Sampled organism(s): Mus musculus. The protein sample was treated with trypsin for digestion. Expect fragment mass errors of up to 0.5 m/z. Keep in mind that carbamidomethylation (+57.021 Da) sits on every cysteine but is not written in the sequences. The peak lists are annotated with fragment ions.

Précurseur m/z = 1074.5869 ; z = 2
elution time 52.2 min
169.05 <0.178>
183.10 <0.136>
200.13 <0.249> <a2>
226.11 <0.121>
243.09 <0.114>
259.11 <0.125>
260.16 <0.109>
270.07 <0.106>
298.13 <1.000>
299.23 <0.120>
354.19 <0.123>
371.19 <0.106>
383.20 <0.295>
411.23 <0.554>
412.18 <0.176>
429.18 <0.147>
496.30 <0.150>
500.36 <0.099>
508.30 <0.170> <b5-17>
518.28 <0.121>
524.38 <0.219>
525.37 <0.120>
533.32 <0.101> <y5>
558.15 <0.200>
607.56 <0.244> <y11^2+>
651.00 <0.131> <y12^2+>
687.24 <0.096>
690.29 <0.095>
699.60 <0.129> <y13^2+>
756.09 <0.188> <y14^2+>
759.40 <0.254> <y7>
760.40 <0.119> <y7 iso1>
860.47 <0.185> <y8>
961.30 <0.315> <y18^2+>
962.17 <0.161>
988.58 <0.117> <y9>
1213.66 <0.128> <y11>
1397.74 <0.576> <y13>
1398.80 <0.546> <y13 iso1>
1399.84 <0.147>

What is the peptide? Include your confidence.
* QVPAEILPSPQKTPEVTASR (firm, 99%)

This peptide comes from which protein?
Nascent polypeptide-associated complex subunit alpha, muscle-specific form (Naca, P70670), residues 782 to 801.

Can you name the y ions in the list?
y5, y7, y8, y9, y11, y12, y13, y14 and y18.

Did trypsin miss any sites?
Cleavage did not occur after K12; the total is 1.